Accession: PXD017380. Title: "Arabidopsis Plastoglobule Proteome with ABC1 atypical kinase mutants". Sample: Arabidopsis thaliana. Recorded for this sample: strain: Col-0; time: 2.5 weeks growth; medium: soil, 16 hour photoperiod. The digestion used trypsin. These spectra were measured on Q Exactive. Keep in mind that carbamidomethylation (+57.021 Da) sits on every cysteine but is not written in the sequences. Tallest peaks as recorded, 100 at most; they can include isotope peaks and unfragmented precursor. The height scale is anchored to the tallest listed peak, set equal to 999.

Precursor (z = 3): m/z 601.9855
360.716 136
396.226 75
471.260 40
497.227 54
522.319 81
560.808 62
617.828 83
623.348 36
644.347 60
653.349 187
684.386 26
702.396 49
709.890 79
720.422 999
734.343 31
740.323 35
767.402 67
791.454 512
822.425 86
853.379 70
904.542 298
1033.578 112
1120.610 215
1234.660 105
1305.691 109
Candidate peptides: {"AAQDIANSELAPTHPIR": 0.99}
PTMs: none
Formula: C77H126N24O26
Calculated mass: 1802.9275 Da
Precursor error: +4.0 ppm
Matched intensity: 92%
Measured neutral mass: 1802.935 Da
Order not shown by the fragments: A1-Q3, P12-T13, H14-R17
Explained peaks:
720.42 y6
791.45 y7
904.54 y8
1120.61 y10
653.35 y12^2
360.72 y6^2
1033.58 y9
1305.69 y12
1234.66 y11
822.43 y15-H2O^2
617.83 y11^2
522.32 y4
709.89 y13^2
396.23 y7^2
767.40 y14^2
560.81 y10^2
644.35 y12-H2O^2
702.40 y6-H2O